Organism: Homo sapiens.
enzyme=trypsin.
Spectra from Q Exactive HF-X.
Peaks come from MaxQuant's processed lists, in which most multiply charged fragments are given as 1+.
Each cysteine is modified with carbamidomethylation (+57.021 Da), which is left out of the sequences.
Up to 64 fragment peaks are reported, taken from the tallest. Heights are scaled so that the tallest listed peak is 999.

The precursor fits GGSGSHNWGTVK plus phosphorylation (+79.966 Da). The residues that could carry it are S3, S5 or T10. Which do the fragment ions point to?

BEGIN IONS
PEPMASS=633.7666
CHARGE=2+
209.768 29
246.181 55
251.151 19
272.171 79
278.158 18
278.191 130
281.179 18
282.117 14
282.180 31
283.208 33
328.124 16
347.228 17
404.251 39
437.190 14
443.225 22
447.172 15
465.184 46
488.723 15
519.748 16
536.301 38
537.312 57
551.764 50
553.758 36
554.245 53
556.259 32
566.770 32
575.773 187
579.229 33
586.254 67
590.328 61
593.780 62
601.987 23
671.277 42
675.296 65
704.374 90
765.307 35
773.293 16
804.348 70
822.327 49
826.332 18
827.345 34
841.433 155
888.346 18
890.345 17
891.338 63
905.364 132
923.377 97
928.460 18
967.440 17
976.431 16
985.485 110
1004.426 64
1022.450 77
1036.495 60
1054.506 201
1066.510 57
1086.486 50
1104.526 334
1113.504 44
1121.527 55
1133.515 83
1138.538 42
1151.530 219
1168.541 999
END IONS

y8+ at 928.460 and y9+ at 985.485: consistent with S3, not with S5. y6+ at 704.374, y7+ at 841.433 and y9+ at 985.485: consistent with S3, not with T10. The modification is placed on S3, which gives GGS[+79.9663]GSHNWGTVK.

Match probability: 0.99
Matched peaks: 246.18 [y2+]; 347.23 [y3+]; 404.25 [y4+]; 590.33 [y5+]; 704.37 [y6+]; 841.43 [y7+]; 928.46 [y8+]; 985.49 [y9+]; 1054.51 [y10-H3PO4+]; 328.12 [b5-H3PO4+]; 465.18 [b6-H3PO4+]; 579.23 [b7-H3PO4+]; 765.31 [b8-H3PO4+]; 822.33 [b9-H3PO4+]; 923.38 [b10-H3PO4+]; 1022.45 [b11-H3PO4+]; 282.12 [internal-GSH]